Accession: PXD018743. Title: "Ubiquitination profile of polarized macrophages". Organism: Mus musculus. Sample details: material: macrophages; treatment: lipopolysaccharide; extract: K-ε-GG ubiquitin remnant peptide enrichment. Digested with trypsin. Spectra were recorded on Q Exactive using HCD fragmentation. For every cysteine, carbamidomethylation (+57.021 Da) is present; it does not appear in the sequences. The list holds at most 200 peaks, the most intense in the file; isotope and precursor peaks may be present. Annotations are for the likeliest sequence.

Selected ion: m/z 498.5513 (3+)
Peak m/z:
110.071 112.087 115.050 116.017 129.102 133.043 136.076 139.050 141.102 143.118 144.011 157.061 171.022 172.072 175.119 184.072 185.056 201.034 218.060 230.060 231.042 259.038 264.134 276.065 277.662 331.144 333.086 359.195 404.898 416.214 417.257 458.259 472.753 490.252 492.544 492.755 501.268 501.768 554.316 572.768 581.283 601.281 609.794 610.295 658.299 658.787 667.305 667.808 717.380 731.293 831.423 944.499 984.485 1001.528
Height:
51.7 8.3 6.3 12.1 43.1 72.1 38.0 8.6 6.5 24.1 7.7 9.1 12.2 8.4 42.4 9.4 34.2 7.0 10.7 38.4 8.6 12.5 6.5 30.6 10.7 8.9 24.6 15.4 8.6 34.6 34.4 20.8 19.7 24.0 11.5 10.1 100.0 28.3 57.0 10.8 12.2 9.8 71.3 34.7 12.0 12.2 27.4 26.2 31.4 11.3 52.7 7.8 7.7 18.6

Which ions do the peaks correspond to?
  175.119 y_1 +R
  417.257 y_2 +K(+114.04)
  554.316 y_3 +H
  277.662 y_3++
  717.380 y_4 +Y
  359.195 y_4++
  831.423 y_5 +N
  416.214 y_5++
  944.499 y_6 +L
  472.753 y_6++
  1001.528 y_7 +G
  501.268 y_7++
  581.283 y_8++ +C
  609.794 y_9++ +G
  667.305 y_10++ +D
  276.065 b_2 +CD
  333.086 b_3 +G
  492.755 y_7-NH3++
  572.768 y_8-NH3++
  601.281 y_9-NH3++
  658.299 y_10-H2O++
  133.043 a_1
  492.544 prec-H2O+++
  218.060 int GC
  331.144 int CGL
  110.071 immonium H
  112.087 immonium R-NH3
  136.076 immonium Y
  501.768 y_7++ isotope
  610.295 y_9++ isotope
  667.808 y_10++ isotope

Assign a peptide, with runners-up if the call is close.
CDGCGLNYHK(+114.04)R (high)

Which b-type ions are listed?
b2 and b3.

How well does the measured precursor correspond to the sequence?
That is an error of +1.4 ppm, since the calculated m/z is 498.5506.

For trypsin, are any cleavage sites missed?
The peptide contains none.

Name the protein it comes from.
Serine/threonine-protein kinase D2 (Prkd2, Q8BZ03), residues 169 to 179.